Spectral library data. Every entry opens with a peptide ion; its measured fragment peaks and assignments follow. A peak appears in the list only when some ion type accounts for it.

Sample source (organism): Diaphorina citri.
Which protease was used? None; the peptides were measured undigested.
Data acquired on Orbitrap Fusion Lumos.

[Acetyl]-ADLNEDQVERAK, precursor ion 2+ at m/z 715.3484
112.087 8 immonium R-NH3
114.055 25 b1
129.103 85 y1-H2O
201.124 25 y2-NH3
228.135 18 internal LN
229.082 65 b2
229.119 15 internal DL
244.095 26 internal NE
314.172 44 a3
342.167 75 b3
343.162 22 internal DLN
374.253 25 y3
456.213 20 b4
485.286 7 y4-H2O
487.750 8 y8++
503.298 39 y4
544.771 38 y9++
585.248 13 b5
592.798 16 y10-NH3++
601.313 65 y10++
602.370 30 y5
650.317 16 y11-NH3++
658.828 44 y11++
730.421 50 y6
827.431 14 y7-H2O
845.450 84 y7
956.479 20 y8-H2O
974.493 65 y8
1070.518 15 y9-H2O
1071.520 37 y9-NH3
1088.535 100 y9
1212.557 8 b10
Est. probability: 99%

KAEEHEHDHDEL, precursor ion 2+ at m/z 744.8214
110.072 22 immonium H
329.185 11 b3
458.231 9 b4
513.231 35 y4
519.198 9 internal HEHD
557.240 35 b9++
595.285 17 b5
605.751 19 b10-H2O++
606.245 21 b10-NH3++
614.754 100 b10++
628.260 15 y5
645.263 13 y10++
670.273 12 b11-H2O++
670.773 14 b11-NH3++
679.277 72 b11++
724.331 24 b6
735.813 49 precursor-H2O++
765.320 20 y6
861.391 16 b7
876.352 8 y7-H2O
894.369 8 y7
976.413 36 b8
1031.415 17 y8
1160.480 10 y9
1289.504 10 y10
1360.549 11 y11
Est. probability: 99%

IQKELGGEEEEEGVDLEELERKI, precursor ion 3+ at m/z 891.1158
102.055 29 immonium E
187.071 16 internal GE
225.124 37 b2-NH3
241.082 26 internal EE-H2O
242.150 89 b2
244.093 17 internal GGE
257.162 11 internal QK
259.092 39 internal EE
260.197 13 y2
272.124 11 internal GVD
316.115 14 internal GEE
370.124 10 internal EEE-H2O
370.246 13 b3
371.230 17 internal KEL
373.135 11 internal GGEE
388.135 15 internal EEE
416.299 44 y3
481.278 18 b4-H2O
482.269 11 b4-NH3
499.289 55 b4
515.303 20 y8++
545.342 37 y4
572.813 13 y9++
612.375 22 b5
650.858 13 y11++
658.427 48 y5
787.469 63 y6
810.735 23 y21+++
898.506 13 y7-H2O
916.515 73 y7
984.492 10 b9
1001.985 11 y17++
1029.599 61 y8
1030.504 40 y18++
1087.034 39 y19++
1142.547 13 y20-H2O++
1144.627 100 y9
1151.557 27 y20++
1215.609 61 y21++
1243.690 17 y10
1300.716 53 y11
1429.749 26 y12
1558.812 13 y13
Est. probability: 99%